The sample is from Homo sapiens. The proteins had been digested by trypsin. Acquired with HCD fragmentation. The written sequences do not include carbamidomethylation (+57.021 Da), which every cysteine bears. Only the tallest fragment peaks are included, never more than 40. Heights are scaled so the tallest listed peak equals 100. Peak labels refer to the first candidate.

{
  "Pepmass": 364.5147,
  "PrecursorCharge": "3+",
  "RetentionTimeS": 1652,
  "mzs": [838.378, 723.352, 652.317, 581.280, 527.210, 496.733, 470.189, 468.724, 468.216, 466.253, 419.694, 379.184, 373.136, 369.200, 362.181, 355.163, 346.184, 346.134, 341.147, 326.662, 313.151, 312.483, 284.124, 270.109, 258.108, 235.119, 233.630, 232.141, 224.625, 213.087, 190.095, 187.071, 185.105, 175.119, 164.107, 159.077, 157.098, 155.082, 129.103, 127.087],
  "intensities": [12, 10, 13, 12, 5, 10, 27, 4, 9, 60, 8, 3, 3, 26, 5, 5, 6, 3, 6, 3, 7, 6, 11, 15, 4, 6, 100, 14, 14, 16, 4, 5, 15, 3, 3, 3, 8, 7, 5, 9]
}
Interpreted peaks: 127.09 = int GP-CO, 129.10 = a2+, 155.08 = int GP, 157.10 = b2+, 159.08 = int DA-CO, 175.12 = y1+, 185.11 = y3++, 187.07 = int DA, 213.09 = int PD, 232.14 = y2+, 233.63 = y4++, 235.12 = int PH, 258.11 = int DAA, 270.11 = int GPD, 284.12 = int PDA, 312.48 = y9+++, 326.66 = y6++, 341.15 = int GPDA, 355.16 = int PDAA, 362.18 = y7++, 369.20 = y3+, 373.14 = int DAAD, 419.69 = y8++, 466.25 = y4+, 468.22 = y9++, 470.19 = int PDAAD, 496.73 = y10++, 581.28 = y5+, 652.32 = y6+, 723.35 = y7+, 838.38 = y8+
Sequences that fit:
* VGPDAADPHGR (prob. 99%)
Modified residues: none; Monoisotopic mass: 1090.5156 Da; Mass error: +6.1 ppm; Cleavages seen: 10 of 10; Source protein: Synaptotagmin-3 (SYT3, Q9BQG1); Species: Homo sapiens; Observed mass: 1090.522 Da